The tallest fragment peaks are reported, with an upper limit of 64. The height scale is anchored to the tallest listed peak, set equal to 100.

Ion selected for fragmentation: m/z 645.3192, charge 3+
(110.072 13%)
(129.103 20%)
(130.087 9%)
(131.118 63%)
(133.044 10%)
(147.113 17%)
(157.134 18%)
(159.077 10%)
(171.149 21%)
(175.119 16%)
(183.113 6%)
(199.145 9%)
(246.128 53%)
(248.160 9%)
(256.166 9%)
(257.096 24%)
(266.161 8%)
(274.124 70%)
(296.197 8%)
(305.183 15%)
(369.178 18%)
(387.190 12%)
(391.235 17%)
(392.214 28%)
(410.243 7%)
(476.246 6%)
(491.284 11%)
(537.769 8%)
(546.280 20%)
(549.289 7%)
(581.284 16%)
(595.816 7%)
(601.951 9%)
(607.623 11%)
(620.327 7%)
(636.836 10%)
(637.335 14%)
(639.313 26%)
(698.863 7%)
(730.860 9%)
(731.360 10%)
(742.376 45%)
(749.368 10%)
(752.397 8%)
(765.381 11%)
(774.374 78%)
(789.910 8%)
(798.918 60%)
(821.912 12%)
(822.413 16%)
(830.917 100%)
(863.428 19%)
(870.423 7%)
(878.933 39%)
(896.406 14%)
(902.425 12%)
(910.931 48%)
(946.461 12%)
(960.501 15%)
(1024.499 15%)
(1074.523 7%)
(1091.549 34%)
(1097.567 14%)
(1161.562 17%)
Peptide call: LC(cam)LSE(cam)IHKM(ox)EEVSGTK, probability 70%
Ions assigned:
H immonium 110.072
y1-H2O 129.103
y1-NH3 130.087
C(cam) immonium 133.044
y1 147.113
int. GT 159.077
a2 246.128
y2 248.160
int. HK 266.161
b2 274.124
y3 305.183
int. LSE(cam)-H2O 369.178
int. LSE(cam) 387.190
y4 392.214
y5 491.284
y10++ 581.284
y15+++ 607.623
y6 620.327
precursor-H2O+++ 639.313
y12-CH4SO++ 698.863
y12++ 730.860
y7-H2O 731.360
y13-CH4SO++ 742.376
y7 749.368
y13++ 774.374
y14-CH4SO++ 798.918
y14-H2O++ 821.912
y14-H2O++ 13C 822.413
y14++ 830.917
y15-CH4SO++ 878.933
y8 896.406
y15-NH3++ 902.425
y15++ 910.931
y9-CH4SO 960.501
y9 1024.499
y10-CH4SO 1097.567
y10 1161.562

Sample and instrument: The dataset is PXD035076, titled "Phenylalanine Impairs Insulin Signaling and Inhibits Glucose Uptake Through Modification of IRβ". Sample organism: Homo sapiens. Conditions of this sample: strain: HepG2; material: cells; genotype: ectopic expression of FLAG-tagged insulin receptor; extract: anti-FLAG immunoprecipitation of insulin receptor, on-bead trypsin digest. The proteins underwent trypsin digestion. Fragmentation: HCD; instrument: Orbitrap Fusion Lumos.